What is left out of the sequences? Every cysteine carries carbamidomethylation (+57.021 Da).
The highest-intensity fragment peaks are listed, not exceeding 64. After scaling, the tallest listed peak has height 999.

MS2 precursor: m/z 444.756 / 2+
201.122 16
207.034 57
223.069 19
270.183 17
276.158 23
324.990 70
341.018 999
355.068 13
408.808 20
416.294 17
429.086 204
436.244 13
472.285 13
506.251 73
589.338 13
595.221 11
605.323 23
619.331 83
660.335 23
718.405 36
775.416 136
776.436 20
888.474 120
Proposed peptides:
1. LGVLTEEK, probability 99%
Theoretical neutral mass: 887.4964 Da | Cleavages seen: 5 of 7 | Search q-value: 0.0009 | Observed mass: 887.497 Da | Order not shown by the fragments: T5-E6, E7-K8
Matched peaks: 270.183: b3, 276.158: y2, 436.244: parent-NH3(2+), 506.251: y4, 619.331: y5, 718.405: y6, 775.416: y7

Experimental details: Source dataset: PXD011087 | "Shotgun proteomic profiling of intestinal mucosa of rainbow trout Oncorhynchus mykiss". Sampled organism(s): Oncorhynchus mykiss. Rainbow trout were bath-exposed to Yersinia ruckeri biotype 1 (CSF007-82) or biotype 2 (A7959-11), or mock-exposed to sterile broth, and the posterior intestinal mucosa was sampled to profile proteome changes. Pools of three fish form three biological replicates per group; these runs are the information-dependent acquisition runs at 3 days post exposure. Enzymatic digestion was performed using trypsin. Measured on TripleTOF 5600.